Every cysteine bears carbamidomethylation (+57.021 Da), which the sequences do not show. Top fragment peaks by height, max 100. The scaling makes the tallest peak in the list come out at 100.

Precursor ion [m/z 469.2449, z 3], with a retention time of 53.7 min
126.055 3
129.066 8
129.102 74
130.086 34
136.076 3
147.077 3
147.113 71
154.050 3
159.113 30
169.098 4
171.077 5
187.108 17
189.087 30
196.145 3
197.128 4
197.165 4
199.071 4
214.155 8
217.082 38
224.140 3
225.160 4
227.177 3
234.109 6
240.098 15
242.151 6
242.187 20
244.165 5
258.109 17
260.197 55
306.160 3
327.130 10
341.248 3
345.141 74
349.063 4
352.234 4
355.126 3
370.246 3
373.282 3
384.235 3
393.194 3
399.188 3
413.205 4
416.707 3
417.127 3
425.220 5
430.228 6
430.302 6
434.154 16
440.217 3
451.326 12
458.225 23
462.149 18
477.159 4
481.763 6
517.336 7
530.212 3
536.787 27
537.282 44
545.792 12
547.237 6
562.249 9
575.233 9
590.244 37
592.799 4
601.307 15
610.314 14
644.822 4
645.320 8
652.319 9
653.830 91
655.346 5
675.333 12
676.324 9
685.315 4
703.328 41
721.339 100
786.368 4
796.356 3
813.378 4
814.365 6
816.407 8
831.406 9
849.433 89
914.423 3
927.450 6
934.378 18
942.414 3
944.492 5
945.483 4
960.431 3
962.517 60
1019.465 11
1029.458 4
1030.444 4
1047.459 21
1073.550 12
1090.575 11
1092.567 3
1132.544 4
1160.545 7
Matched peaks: 147.113 y1, 849.433 y7, 425.220 y7(2+), 962.517 y8, 481.763 y8(2+), 1090.575 y9, 545.792 y9(2+), 610.314 y10(2+), 653.830 y11(2+), 187.108 b2, 129.102 y1-H2O, 130.086 y1-NH3, 416.707 y7-NH3(2+), 945.483 y8-NH3, 1073.550 y9-NH3, 537.282 y9-NH3(2+), 601.307 y10-H2O(2+), 644.822 y11-H2O(2+), 645.320 y11-NH3(2+), 169.098 b2-H2O, 159.113 a2, 327.130 int(SEQ-H2O), 345.141 int(SEQ), 458.225 int(SEQL)
Best hit: VSEQLQAKM(ox)PMK - 70%; else VSEQLQAKMPM(ox)K - 25%
Source protein: G2/mitotic-specific cyclin-B1 (CCNB1, P14635)

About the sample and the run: The sample comes from Homo sapiens. Recorded for this sample: strain: HEK293T; material: Myc-BRD4 immunoprecipitate gel band; genotype: overexpression of Myc-BRD4. Protease for the digest: trypsin. The peptide ions were fragmented by HCD; the mass spectrometer was Orbitrap Fusion Lumos.